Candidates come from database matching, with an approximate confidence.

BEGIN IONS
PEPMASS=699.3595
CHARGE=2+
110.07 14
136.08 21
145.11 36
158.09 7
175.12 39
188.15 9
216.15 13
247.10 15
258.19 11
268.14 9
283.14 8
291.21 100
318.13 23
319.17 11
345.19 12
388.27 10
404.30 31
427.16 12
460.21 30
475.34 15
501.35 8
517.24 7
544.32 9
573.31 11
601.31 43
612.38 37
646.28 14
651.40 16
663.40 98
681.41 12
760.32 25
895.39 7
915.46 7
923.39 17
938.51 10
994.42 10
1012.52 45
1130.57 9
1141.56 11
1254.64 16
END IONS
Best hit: [iTRAQ4plex]-AEDGENYAIK[iTRAQ4plex]
Estimated probability: 0.99
Elemental formula: C55[13C]6H96N14[15N]2O21
Source protein: Tubulin-specific chaperone A (Tbca, P48428)
Position in protein: 42-51
Precursor neutral mass: 1396.704 Da
Matched peaks: 136.08 immonium Y; 145.11 intact tag; 188.15 a1; 216.15 b1; 291.21 y1; 345.19 b2; 404.30 y2; 460.21 b3; 475.34 y3; 517.24 b4; 646.28 b5; 760.32 b6; 895.39 a7; 923.39 b7; 938.51 y7; 994.42 b8

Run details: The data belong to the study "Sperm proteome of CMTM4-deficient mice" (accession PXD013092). The sample was prepared from Mus musculus. Experimental condition: material: sperm; itraq mix: Cmtm4 knockout and wild type. The digest was prepared with trypsin. Which instrument? Q Exactive.